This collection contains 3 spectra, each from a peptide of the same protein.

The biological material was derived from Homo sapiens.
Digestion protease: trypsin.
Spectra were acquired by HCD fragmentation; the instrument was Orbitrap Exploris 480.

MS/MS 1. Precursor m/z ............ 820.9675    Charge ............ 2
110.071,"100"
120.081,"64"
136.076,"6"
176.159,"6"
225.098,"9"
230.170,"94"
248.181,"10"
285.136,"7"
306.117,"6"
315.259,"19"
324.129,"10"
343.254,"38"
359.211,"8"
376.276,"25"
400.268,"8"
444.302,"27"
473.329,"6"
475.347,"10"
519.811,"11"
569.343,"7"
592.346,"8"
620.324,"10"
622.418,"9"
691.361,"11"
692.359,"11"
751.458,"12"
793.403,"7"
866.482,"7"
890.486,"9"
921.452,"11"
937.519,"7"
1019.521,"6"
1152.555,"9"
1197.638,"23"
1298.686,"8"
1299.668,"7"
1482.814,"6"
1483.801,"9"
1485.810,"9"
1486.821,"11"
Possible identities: {"[TMT6plex]-LTPYADEFK[TMT6plex]V": 0.99}
Peak identities:
- cleaved tag, 230.170
- imm. F, 120.081
- b1, 343.254
- b2, 444.302
- y8, 1197.638
- a1, 315.259
- y4, 751.458
- y2, 475.347
- b6, 890.486
- y3, 622.418
- y9, 1298.686
- y5, 866.482
- y6, 937.519
- imm. Y, 136.076
- b7, 1019.521

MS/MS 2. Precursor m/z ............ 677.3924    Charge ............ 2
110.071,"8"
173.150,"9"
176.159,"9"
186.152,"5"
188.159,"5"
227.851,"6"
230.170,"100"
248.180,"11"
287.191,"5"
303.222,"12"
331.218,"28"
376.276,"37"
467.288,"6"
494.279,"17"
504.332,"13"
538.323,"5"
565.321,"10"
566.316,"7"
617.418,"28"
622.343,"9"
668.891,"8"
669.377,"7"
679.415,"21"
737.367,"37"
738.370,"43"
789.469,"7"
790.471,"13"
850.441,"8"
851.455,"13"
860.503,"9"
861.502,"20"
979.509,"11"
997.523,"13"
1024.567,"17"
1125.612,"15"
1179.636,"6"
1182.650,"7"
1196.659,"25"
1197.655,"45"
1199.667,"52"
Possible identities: {"[TMT6plex]-TYAGDLQK[TMT6plex]": 0.99}
Peak identities:
- cleaved tag, 230.170
- b5, 737.367
- y1, 376.276
- y3, 617.418
- b1, 331.218
- b2, 494.279
- y2, 504.332
- a1, 303.222
- b3, 565.321
- y6, 860.503
- b4, 622.343
- b6, 850.441
- precursor-NH3++, 668.891
- y5, 789.469

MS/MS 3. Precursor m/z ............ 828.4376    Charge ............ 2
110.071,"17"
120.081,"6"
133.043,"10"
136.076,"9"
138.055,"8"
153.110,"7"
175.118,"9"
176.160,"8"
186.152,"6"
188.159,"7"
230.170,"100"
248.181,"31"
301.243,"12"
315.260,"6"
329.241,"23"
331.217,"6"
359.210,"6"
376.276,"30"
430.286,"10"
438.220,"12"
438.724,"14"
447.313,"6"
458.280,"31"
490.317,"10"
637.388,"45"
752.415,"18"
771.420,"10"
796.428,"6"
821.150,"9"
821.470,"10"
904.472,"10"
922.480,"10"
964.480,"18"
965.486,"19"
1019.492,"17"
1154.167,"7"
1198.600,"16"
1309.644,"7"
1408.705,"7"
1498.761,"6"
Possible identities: {"[TMT6plex]-VEPYGEN[Deamidated]FNK[TMT6plex]": 0.99}
Peak identities:
- cleaved tag, 230.170
- y3, 637.388
- b2, 458.280
- y1, 376.276
- b1, 329.241
- y4, 752.415
- b7, 1019.492
- y8, 1198.600
- a1, 301.243
- a2, 430.286
- y2, 490.317
- b6, 904.472
- imm. Y, 136.076
- y9-H2O, 1309.644
- imm. F, 120.081

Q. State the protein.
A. Apolipoprotein A-IV (APOA4, P06727).

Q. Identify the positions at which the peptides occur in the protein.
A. TYAGDLQK (71-78), LTPYADEFKV (201-210), VEPYGENFNK (307-316).

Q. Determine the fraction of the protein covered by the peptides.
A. Coverage by residue: 28 of 396 (7%).